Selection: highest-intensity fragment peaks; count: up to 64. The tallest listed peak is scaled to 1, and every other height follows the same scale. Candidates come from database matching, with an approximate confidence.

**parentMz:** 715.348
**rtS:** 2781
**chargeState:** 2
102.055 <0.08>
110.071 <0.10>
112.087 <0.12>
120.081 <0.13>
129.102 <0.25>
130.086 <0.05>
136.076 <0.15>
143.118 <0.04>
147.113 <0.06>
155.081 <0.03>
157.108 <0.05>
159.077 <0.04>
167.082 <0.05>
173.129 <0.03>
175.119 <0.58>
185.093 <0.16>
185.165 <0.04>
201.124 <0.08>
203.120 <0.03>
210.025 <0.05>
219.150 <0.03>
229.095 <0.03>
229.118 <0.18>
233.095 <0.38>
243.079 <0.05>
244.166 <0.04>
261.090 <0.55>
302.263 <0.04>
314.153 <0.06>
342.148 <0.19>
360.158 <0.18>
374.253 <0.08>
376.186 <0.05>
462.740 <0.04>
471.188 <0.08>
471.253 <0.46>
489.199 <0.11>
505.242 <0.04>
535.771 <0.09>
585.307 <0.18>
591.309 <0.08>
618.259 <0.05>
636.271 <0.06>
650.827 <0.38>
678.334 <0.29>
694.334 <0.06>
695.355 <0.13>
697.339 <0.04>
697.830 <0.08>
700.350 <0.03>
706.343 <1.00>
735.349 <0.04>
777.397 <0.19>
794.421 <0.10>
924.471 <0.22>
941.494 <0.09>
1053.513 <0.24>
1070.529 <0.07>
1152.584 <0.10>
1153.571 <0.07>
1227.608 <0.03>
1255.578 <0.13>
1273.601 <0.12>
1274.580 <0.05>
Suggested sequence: EMVEFVSNYRR
Estimated probability: 0.99
Modified residues: none | Formula: C62H96N18O19S | Intensity explained: 80% | Bonds covered: 7 of 10 | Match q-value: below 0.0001 | Protein: Photosystem II 11 kDa protein (PSB, D8LJ72) | Measured neutral mass: 1428.681 Da | Order taken from the database: S7-R10
Peak annotations:
m/z 175.12: y1
m/z 695.36: y5
m/z 794.42: y6
m/z 941.49: y7
m/z 471.25: y7++
m/z 1070.53: y8
m/z 535.77: y8++
m/z 585.31: y9++
m/z 650.83: y10++
m/z 261.09: b2
m/z 360.16: b3
m/z 489.20: b4
m/z 636.27: b5
m/z 735.35: b6
m/z 1255.58: b10
m/z 157.11: y1-H2O
m/z 591.31: y4-NH3
m/z 678.33: y5-NH3
m/z 777.40: y6-NH3
m/z 924.47: y7-NH3
m/z 462.74: y7-NH3++
m/z 1053.51: y8-NH3
m/z 1152.58: y9-NH3
m/z 243.08: b2-H2O
m/z 342.15: b3-H2O
m/z 471.19: b4-H2O
m/z 618.26: b5-H2O
m/z 102.06: a1
m/z 233.10: a2
m/z 706.34: precursor-H2O++
m/z 201.12: int VE-CO
m/z 229.12: int VE
m/z 376.19: int VEF
m/z 112.09: R-NH3 immonium
m/z 120.08: F immonium
m/z 136.08: Y immonium

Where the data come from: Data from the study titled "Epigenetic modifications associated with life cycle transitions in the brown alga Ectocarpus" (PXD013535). Sample source (organism): Ectocarpus siliculosus. Sample conditions: strain: Ec32; material: histones from isolated nuclei; extract: acid-extracted histones, SDS-PAGE gel band, protease digest. The protease used was trypsin. Precursors were fragmented using HCD; instrument: Q Exactive HF-X.